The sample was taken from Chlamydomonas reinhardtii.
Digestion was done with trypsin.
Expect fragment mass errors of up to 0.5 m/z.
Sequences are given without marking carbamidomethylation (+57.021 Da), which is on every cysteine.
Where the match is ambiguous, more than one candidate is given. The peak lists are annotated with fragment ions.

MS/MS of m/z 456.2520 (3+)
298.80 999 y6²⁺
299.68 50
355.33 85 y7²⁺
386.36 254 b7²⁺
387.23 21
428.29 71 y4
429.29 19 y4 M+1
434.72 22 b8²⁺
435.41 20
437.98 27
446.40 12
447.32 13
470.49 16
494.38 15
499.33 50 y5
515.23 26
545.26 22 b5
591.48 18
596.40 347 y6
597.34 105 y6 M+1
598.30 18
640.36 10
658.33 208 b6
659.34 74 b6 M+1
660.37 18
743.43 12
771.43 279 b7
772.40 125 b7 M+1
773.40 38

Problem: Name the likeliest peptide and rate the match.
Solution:
* GCDLVIIPAGVPR (99%)